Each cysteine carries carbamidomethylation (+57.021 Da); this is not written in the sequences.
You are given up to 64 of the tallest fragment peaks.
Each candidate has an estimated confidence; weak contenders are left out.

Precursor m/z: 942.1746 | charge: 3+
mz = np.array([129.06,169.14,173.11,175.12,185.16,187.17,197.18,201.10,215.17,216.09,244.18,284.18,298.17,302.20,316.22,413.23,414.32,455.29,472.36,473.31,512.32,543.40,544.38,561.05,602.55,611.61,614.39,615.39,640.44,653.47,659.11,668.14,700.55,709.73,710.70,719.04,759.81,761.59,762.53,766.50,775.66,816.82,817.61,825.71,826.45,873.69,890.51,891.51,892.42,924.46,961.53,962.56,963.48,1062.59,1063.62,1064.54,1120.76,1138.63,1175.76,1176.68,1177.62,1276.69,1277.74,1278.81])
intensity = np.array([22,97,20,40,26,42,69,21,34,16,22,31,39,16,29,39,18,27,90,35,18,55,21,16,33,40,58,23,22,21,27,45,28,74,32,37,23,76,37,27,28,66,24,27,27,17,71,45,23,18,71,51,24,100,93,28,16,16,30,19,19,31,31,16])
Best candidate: PVTDVKHDLDTLTLTITAEFAAPVTR
ID confidence: 0.99
Modifications: none
Monoisotopic mass: 2823.5018 Da
Intensity explained: 54%
Taxon: Mycolicibacterium smegmatis
Precursor neutral mass: 2823.502 Da
Order not shown by the fragments: P1-V2, H7-D10, T13-L14, E19-F20, P23-T25
Peak annotations:
y10 1062.59
a2 169.14
y4 472.36
y7 or b21+++ 761.59
y8 890.51
y9 961.53
b2 197.18
y6 614.39
y5 543.40
y9 13C 962.56
b12++ 668.14
y8 13C 891.51
y1 175.12
b11++ 611.61
b4 413.23
b3 298.17
y4 13C 473.31
y12 1276.69
y11 1175.76
y4-NH3 455.29
b15++ 825.71
y6 13C 615.39
b6 640.44
y5 13C 544.38
y11 13C 1176.68
b5 512.32
b10++ 561.05

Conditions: The sample under study is from Mycolicibacterium smegmatis. Sample details: material: whole cells; medium: Middlebrook 7H9; time: mid-exponential phase (OD600 0.8); genotype: wild type. Proteins were proteolysed with trypsin. Acquisition instrument: Orbitrap Fusion. Fragment m/z values are accurate only to about 0.5.